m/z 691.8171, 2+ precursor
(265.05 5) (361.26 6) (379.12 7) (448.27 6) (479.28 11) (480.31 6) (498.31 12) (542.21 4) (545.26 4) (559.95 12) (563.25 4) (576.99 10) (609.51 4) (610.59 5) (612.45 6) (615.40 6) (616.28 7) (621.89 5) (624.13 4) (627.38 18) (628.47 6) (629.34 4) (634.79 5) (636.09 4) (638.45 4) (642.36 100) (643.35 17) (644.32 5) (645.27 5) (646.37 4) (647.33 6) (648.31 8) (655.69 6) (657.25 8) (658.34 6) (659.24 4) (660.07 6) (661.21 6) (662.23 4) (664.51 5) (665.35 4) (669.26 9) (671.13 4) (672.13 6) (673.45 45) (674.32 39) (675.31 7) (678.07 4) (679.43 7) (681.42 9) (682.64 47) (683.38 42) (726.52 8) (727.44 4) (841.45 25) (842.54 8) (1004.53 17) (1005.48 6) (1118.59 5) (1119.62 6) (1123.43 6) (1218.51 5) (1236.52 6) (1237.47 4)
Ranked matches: {"M(diox)TNYDVEHTIK": "fairly confident"}
Modifications: dioxidation on M1 | Elemental formula: C58H91N15O22S | Calculated mass: 1381.6184 Da | Precursor error: +0.9 ppm | Bond coverage: 9 of 10 | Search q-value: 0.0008 | Taxon: Homo sapiens | Order not fixed by the main ion series: M1-T2
Annotated peaks:
b(2) 265.05
y(3) 361.26
b(3) 379.12
y(4) 498.31
b(4) 542.21
y(9)++ 559.95
y(5) 627.38
y(5) isotope 628.47
b(5) 657.25
parent-H2O++ 682.64
y(6) 726.52
y(6) isotope 727.44
y(7) 841.45
y(7) isotope 842.54
y(8) 1004.53
y(9) 1118.59
b(9) 1123.43
b(10)-H2O 1218.51
b(10) 1236.52
b(10) isotope 1237.47

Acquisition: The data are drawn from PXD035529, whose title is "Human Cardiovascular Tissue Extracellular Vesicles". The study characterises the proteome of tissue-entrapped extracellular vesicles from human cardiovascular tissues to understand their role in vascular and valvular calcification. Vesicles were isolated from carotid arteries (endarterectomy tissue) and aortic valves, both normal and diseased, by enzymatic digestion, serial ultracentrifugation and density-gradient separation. Sample conditions: organism: Homo sapiens; material: carotid artery tissue extracellular vesicles. Protein digestion was performed with trypsin. The fragmentation method was CID, and the measurements were made on Orbitrap Fusion Lumos. MS2 resolution: low (0.5 m/z tolerance).